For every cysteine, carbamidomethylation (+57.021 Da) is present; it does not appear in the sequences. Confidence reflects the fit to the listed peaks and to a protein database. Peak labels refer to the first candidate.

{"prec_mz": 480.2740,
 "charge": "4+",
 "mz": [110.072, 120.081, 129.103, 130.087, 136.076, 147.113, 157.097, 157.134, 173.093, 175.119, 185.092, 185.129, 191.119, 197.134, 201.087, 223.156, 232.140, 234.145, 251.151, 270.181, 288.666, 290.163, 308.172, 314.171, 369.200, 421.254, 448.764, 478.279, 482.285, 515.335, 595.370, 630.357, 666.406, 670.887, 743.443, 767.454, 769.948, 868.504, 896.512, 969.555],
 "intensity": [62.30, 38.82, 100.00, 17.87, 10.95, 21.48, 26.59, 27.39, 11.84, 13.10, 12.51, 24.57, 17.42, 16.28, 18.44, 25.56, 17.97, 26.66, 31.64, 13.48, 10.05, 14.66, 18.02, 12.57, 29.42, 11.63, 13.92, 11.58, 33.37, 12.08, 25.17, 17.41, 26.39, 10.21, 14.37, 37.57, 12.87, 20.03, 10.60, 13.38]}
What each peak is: immonium H 110.072, y1-H2O 129.103, y1-NH3 130.087, y1 147.113, a2 223.156, y2 234.145, b2 251.151, b3-H2O 290.163, b3 308.172, internal VVD 314.171, b4 421.254, y8^2 448.764, b5 478.279
Sequence: HIGIGSGSTVIHVVDVISK
How sure: fairly high
Other possibilities: none close
Mods: none
Molecular formula: C85H144N24O26
Calculated monoisotopic mass: 1917.0684 Da
Intensity explained: 41%
Backbone bonds with an ion: 7 of 18
From protein: Ribose-5-phosphate isomerase (ppm-3, V5IM49)
Position in protein: 119-137
Measured neutral mass: 1917.067 Da

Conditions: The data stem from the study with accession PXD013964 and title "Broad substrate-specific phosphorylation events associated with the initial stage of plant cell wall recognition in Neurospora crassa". The sample is from Neurospora crassa. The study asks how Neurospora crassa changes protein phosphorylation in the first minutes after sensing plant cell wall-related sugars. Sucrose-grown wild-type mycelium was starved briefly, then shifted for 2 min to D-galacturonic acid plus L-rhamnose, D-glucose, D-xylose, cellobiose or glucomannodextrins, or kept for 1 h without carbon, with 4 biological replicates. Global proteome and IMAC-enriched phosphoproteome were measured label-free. Protease: trypsin. For these measurements the instrument was Q Exactive.